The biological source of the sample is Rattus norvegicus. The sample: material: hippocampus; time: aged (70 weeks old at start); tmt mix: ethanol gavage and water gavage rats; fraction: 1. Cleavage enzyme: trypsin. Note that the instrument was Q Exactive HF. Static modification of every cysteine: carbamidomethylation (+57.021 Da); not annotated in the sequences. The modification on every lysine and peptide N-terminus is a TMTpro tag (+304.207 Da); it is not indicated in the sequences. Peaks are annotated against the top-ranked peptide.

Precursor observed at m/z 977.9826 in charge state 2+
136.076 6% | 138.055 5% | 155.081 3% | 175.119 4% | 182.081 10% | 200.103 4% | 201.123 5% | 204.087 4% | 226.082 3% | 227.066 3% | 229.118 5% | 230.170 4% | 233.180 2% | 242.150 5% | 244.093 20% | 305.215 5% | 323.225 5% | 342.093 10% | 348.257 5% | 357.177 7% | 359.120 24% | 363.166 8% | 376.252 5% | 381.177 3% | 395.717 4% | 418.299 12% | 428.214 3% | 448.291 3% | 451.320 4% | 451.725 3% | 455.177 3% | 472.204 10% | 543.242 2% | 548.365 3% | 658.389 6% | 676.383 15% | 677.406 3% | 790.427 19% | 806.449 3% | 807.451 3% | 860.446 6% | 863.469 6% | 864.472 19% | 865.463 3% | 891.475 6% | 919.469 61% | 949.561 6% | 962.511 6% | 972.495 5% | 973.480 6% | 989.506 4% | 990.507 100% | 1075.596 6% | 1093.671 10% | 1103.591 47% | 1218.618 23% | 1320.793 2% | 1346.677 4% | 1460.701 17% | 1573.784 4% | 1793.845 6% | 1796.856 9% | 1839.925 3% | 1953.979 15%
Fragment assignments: y1 +Y 182.08 | y3 +QA 381.18 | b1 +L 418.30 | b3 +EE 676.38 | b4 +N 790.43 | b5 +E 919.47 | b6 +A 990.51 | b7 +I 1103.59 | b8 +D 1218.62 | b9 +Q 1346.68 | y3-H2O 363.17 | b6-H2O 972.50 | b6-NH3 973.48 | a5 891.48 | a6 962.51 | a7 1075.60 | internal QA 200.10 | internal ID-CO 201.12 | internal EN-H2O 226.08 | internal ID 229.12 | internal LQ 242.15 | internal EN 244.09 | internal IDQ 357.18 | internal DQD 359.12 | internal NEAI 428.21 | internal IDQD 472.20 | imm Y 136.08 | tag ion 305.22
First choice: LEENEAIDQDLQAY
How sure: very strong
Chemical formula: C78[13C]7H132N18[15N]2O32
Calculated mass: 1953.9492 Da
Share of listed intensity explained: 68%